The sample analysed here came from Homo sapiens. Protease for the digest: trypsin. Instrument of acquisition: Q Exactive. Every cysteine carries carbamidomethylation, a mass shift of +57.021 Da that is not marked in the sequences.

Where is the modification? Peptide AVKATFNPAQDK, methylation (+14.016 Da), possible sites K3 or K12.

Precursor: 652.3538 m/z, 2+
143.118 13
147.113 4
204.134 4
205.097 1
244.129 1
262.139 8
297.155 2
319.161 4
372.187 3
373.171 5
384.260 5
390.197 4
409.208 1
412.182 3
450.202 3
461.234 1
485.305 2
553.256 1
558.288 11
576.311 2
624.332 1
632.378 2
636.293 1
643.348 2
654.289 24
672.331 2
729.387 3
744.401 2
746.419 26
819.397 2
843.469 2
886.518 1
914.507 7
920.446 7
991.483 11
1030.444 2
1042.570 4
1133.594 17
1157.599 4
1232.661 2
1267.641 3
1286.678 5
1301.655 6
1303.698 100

ion(s): y2 at 262.139, b7 at 746.419 and y9 at 991.483 | fits: K3 | does not fit: K12. The answer is K3, corresponding to AVK[Methyl]ATFNPAQDK.

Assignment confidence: 0.90
Matched peaks: precursor 1303.698, b7 746.419, y10 1133.594, a2 143.118, y5 558.288, y9 991.483, y2 262.139, y8 920.446, b9 914.507, b4 384.260, y3-NH3 373.171, b11 1157.599, b10 1042.570, y1 147.113, y3 390.197, b7-NH3 729.387, y3-H2O 372.187, int. PAQD 412.182, y6 672.331, b6 632.378, int. PAQ 297.155, y11 1232.661, y7 819.397, b8 843.469, b5 485.305, precursor-H2O^2 643.348, a9 886.518, y4 461.234, y2-H2O 244.129